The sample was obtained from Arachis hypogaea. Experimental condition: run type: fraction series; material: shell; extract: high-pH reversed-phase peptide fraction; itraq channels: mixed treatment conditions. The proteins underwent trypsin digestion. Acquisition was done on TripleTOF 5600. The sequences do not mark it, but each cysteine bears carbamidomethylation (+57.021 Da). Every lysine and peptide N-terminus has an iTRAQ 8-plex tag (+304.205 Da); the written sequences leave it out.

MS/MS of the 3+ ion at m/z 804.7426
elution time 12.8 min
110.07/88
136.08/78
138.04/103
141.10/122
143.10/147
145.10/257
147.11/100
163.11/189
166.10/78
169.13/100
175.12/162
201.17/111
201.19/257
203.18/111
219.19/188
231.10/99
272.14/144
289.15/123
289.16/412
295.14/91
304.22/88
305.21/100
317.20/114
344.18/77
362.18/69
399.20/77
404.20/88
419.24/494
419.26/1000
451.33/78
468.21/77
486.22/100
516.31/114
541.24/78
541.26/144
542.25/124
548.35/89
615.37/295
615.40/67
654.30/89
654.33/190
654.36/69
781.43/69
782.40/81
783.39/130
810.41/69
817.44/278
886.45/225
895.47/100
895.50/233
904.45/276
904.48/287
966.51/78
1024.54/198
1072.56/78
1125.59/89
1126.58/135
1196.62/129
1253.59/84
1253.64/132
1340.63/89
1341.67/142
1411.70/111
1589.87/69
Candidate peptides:
1) NPVSDSPASGATELQLHDNR (confident, 99%)
Mods: only the fixed ones | Mass error: +3.1 ppm | Matched intensity: 46%
Explained peaks: 175.12 = y1 | 289.16 = y2 | 404.20 = y3 | 654.33 = y5 | 782.40 = y6 | 895.47 = y7 | 1024.54 = y8 | 1196.62 = y10 | 1253.64 = y11 | 1340.63 = y12 | 1411.70 = y13 | 419.26 = b1 | 516.31 = b2 | 615.37 = b3 | 817.44 = b5 | 904.45 = b6 | 1072.56 = b8 | 272.14 = y2-NH3 | 886.45 = b6-H2O | 231.10 = internal TE | 344.18 = internal TEL | 486.22 = internal PVSDS | 110.07 = immonium H